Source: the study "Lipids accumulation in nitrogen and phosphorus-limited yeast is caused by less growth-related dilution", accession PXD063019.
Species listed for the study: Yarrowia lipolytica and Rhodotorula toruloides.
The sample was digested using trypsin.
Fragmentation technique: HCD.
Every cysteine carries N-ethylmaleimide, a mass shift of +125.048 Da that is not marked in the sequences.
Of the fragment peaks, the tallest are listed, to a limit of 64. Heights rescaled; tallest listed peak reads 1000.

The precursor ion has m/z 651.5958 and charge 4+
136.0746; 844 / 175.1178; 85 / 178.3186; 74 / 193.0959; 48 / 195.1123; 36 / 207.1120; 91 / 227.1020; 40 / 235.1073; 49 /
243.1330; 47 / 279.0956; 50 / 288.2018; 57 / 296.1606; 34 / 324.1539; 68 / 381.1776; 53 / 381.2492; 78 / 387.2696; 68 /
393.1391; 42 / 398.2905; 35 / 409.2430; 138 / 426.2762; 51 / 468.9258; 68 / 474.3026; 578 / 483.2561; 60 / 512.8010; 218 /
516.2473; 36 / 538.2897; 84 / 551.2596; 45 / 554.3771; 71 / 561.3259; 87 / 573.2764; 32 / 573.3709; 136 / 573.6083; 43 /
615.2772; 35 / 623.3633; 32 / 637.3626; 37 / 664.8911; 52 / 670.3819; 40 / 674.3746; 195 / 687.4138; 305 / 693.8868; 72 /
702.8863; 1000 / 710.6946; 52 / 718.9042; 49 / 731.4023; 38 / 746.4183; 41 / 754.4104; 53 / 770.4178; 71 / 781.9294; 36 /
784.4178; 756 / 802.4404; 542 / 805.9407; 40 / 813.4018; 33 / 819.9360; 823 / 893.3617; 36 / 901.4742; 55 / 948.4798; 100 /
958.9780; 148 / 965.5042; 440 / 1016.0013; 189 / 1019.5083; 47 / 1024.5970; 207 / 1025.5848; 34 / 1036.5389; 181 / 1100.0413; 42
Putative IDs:
1. VRGIKPELMPPEGYAYDNVSVLR | 99%
Calculated mass: 2602.3577 Da | Mass error: -1.4 ppm | Observed mass: 2602.354 Da
Assignments:
136.0746; 844 <imm(Y)> / 175.1178; 85 <y_1> / 178.3186; 74 <?> / 193.0959; 48 <?> / 195.1123; 36 <int(PP)> / 207.1120; 91 <int(YA-CO)> / 227.1020; 40 <int(PE)> / 235.1073; 49 <int(YA)> /
243.1330; 47 <int(EL)> / 279.0956; 50 <int(YD)> / 288.2018; 57 <y_2> / 296.1606; 34 <?> / 324.1539; 68 <int(PPE)> / 381.1776; 53 <int(PPEG)> / 381.2492; 78 <?> / 387.2696; 68 <y_3> /
393.1391; 42 <int(YDN)> / 398.2905; 35 <?> / 409.2430; 138 <?> / 426.2762; 51 <?> / 468.9258; 68 <b_13^3> / 474.3026; 578 <y_4> / 483.2561; 60 <y_8^2> / 512.8010; 218 <b_9^2> /
516.2473; 36 <?> / 538.2897; 84 <?> / 551.2596; 45 <?> / 554.3771; 71 <b_5> / 561.3259; 87 <b_10^2> / 573.2764; 32 <?> / 573.3709; 136 <y_5> / 573.6083; 43 <?> /
615.2772; 35 <int(PPEGYA)> / 623.3633; 32 <?> / 637.3626; 37 <?> / 664.8911; 52 <?> / 670.3819; 40 <y_6-NH3> / 674.3746; 195 <b_12^2> / 687.4138; 305 <y_6> / 693.8868; 72 <b_13-H2O^2> /
702.8863; 1000 <b_13^2> / 710.6946; 52 <b_19^3> / 718.9042; 49 <?> / 731.4023; 38 <?> / 746.4183; 41 <?> / 754.4104; 53 <?> / 770.4178; 71 <?> / 781.9294; 36 <?> /
784.4178; 756 <b_14^2> / 802.4404; 542 <y_7> / 805.9407; 40 <?> / 813.4018; 33 <?> / 819.9360; 823 <b_15^2> / 893.3617; 36 <?> / 901.4742; 55 <b_16^2> / 948.4798; 100 <y_8-NH3> /
958.9780; 148 <b_17^2> / 965.5042; 440 <y_8> / 1016.0013; 189 <b_18^2> / 1019.5083; 47 <y_9-NH3> / 1024.5970; 207 <b_9> / 1025.5848; 34 <?> / 1036.5389; 181 <y_9> / 1100.0413; 42 <b_20-H2O^2>